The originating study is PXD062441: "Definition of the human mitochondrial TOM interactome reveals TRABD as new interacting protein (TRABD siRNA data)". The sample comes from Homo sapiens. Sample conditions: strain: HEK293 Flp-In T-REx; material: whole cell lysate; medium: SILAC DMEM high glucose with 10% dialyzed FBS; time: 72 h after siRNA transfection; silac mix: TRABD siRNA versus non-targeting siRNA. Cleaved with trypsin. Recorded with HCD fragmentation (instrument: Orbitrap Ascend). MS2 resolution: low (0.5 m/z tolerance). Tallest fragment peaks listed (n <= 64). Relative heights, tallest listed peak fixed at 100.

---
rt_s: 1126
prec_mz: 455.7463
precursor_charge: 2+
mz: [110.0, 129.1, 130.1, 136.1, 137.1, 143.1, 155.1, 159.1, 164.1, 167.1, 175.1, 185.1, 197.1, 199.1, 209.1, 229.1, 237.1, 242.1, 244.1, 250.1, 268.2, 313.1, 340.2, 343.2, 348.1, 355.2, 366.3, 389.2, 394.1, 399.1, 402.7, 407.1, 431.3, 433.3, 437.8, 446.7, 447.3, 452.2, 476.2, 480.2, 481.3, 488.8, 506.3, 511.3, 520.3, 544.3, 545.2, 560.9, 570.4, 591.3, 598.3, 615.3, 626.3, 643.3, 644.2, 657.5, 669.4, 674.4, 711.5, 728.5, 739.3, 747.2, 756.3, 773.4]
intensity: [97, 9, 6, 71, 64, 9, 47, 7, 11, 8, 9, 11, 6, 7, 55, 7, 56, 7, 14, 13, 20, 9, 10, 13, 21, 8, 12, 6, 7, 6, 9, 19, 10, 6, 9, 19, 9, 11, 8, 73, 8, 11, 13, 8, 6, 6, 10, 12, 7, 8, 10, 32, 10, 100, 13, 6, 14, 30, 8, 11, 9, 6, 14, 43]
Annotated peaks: 136.1 (Imm-Y), 155.1 (y1), 209.1 (a2), 237.1 (b2), 250.1 (y2-H2O), 268.2 (y2), 348.1 (b3-H2O), 366.3 (b3), 431.3 (y3), 446.7 (parent-H2O²⁺), 452.2 (a4), 480.2 (b4), 481.3 (b4+i), 545.2 (y4), 626.3 (b5-NH3), 643.3 (b5), 644.2 (b5+i), 657.5 (y5-NH3), 674.4 (y5), 739.3 (b6-NH3), 756.3 (b6), 773.4 (y6)
Hits:
* HVENYLK[+8.0142] (0.99)
Chemical formula: C35[13C]6H63N9[15N]2O12
Cleavages seen: 6 of 6
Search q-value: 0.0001
Source protein: Delta(24)-sterol reductase (DHCR24, Q15392)
Order not shown by the fragments: none